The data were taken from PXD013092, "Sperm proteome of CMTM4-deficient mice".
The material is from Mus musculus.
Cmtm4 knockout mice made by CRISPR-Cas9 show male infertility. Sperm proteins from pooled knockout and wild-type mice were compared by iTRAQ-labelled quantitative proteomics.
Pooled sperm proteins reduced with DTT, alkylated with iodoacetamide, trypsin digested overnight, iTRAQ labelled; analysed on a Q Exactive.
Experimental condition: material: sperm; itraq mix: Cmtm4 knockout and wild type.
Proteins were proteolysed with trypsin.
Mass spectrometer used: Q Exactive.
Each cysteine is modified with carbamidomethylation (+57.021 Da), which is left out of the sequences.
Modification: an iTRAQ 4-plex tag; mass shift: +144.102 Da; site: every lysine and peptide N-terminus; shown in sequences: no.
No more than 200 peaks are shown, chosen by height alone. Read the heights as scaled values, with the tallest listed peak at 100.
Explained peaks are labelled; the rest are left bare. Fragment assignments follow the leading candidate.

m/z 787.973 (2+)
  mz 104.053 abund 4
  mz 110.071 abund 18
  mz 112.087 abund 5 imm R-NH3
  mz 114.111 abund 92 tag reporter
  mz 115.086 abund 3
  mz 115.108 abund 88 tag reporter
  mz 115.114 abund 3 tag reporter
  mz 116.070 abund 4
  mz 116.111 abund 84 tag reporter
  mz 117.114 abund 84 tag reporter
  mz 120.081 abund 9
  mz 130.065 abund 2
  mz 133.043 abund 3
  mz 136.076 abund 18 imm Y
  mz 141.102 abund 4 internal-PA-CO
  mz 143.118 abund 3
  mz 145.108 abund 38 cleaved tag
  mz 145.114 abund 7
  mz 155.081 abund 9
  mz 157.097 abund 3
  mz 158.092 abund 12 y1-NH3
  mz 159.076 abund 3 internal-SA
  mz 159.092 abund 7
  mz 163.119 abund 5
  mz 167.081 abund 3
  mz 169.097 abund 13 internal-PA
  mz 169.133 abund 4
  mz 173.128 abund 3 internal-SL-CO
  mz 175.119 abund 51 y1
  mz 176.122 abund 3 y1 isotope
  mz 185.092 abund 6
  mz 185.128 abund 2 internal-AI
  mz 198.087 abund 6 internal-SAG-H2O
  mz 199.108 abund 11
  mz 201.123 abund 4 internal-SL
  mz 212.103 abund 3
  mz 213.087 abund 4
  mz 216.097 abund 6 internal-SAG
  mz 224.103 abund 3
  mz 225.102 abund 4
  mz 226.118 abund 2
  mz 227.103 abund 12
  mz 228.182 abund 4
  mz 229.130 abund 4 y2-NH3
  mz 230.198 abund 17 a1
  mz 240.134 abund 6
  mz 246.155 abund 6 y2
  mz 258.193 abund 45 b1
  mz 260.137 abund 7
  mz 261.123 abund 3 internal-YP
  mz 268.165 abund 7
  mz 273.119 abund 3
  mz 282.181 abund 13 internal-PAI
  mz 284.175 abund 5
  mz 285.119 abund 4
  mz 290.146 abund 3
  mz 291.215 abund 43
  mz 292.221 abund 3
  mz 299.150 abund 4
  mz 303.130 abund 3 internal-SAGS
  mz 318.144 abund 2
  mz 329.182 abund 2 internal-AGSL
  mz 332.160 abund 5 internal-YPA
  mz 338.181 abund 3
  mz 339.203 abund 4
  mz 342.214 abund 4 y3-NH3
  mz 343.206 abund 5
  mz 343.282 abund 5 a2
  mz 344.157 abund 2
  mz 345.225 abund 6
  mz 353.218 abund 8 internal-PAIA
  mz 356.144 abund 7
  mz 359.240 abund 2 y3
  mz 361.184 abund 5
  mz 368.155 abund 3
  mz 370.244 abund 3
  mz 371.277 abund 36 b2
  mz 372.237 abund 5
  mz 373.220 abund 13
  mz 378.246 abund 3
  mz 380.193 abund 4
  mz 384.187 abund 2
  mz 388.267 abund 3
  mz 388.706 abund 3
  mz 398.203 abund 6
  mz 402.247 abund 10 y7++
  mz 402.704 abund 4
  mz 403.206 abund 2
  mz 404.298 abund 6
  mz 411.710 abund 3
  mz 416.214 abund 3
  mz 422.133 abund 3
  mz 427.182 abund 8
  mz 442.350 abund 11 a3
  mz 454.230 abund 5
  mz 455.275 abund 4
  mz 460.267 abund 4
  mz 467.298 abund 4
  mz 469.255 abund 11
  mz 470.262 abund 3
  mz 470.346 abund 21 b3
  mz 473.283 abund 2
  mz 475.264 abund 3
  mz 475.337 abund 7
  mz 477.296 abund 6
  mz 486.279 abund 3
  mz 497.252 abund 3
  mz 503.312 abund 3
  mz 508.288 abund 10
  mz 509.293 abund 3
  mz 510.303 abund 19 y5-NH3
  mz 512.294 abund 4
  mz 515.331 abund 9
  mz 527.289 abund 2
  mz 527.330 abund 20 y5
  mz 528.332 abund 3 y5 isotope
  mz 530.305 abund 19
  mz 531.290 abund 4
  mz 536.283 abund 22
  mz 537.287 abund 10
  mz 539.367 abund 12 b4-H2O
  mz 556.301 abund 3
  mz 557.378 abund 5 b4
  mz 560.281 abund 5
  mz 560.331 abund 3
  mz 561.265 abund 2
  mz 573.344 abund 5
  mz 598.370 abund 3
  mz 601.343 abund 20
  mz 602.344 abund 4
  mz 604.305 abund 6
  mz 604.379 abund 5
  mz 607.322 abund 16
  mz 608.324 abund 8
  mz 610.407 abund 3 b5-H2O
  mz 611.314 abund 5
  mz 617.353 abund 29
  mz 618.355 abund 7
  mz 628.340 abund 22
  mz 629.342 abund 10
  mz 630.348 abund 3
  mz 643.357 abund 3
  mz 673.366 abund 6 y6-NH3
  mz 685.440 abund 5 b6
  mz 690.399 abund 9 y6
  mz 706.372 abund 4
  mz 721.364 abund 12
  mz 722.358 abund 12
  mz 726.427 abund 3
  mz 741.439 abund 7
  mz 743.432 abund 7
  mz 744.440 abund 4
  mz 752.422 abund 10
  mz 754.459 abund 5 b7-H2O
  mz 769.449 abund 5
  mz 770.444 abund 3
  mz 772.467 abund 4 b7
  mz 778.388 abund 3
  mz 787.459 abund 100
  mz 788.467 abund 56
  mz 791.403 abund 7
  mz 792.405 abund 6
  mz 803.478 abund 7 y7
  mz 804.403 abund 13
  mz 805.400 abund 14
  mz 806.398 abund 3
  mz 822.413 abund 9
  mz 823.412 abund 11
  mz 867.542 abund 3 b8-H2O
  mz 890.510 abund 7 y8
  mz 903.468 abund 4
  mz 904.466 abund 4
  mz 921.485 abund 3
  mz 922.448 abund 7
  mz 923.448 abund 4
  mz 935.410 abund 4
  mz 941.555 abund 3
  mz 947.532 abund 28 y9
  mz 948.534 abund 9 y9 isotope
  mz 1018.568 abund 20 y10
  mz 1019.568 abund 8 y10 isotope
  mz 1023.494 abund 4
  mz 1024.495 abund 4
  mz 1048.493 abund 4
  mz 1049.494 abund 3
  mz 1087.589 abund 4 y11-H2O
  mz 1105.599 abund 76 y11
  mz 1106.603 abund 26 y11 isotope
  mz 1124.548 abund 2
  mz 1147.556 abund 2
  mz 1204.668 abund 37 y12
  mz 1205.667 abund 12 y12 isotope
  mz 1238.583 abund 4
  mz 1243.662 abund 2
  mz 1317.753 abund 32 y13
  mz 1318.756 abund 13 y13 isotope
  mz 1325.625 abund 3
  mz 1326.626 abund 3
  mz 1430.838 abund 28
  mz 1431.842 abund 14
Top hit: LLVSAGSLYPAIAR [0.99]
Formula: C70[13C]3H123N18[15N]O19; Theoretical neutral mass: 1573.9314 Da; Cleavages seen: 12 of 13; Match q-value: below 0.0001; Residues the ladder does not order: P10-A11